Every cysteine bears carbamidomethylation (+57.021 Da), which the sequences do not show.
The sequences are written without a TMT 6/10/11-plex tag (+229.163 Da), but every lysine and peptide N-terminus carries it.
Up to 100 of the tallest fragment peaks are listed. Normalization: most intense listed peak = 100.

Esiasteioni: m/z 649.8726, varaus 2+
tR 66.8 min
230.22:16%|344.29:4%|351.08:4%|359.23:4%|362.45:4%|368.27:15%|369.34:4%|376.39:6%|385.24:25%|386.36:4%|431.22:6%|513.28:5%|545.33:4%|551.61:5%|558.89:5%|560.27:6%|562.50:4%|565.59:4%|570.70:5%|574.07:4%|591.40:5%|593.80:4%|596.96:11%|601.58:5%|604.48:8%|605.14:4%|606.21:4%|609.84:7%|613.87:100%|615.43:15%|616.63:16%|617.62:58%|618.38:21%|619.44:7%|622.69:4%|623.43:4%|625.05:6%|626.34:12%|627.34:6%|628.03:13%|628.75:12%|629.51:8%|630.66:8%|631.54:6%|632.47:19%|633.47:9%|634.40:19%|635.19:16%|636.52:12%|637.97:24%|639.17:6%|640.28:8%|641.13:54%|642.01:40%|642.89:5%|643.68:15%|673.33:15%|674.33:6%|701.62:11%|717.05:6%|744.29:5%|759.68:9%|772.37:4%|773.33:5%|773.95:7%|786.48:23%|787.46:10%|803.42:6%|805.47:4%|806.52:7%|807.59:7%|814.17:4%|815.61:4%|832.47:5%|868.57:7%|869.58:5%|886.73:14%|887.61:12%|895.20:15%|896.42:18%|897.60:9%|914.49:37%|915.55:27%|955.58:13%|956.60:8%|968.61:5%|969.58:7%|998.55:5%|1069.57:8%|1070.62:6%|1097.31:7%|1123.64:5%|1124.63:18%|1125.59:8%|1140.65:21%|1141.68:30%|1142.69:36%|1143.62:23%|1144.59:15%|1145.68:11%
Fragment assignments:
344.29: b1
368.27: y3-NH3
369.34: y3-NH3 isotope
385.24: y3
386.36: y3 isotope
431.22: b2
513.28: y4
545.33: b3
626.34: y5
627.34: y5 isotope
641.13: precursor-H2O²⁺
673.33: b4
674.33: b4 isotope
786.48: b5
787.46: b5 isotope
868.57: y7
869.58: y7 isotope
896.42: b6-H2O
897.60: b6-H2O isotope
914.49: b6
915.55: b6 isotope
955.58: y8
956.60: y8 isotope
1124.63: b8
1125.59: b8 isotope
Proposed peptides:
1) NSNQLQPIR [very high, 99%]
PTMs: only the fixed ones | Chemical formula: C52[13C]4H96N17[15N]O17 | Calculated monoisotopic mass: 1297.7305 Da | Precursor mass error: +0.1 ppm | Matched intensity: 28% | Cleavages seen: 7 of 8 | Precursor neutral mass: 1297.731 Da | Stretches of unproven order: P7-I8

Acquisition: This one is from Homo sapiens. Digested with trypsin. Fragmentation: CID; instrument: Orbitrap Fusion. Fragment masses are of low resolution, good to about 0.5 m/z.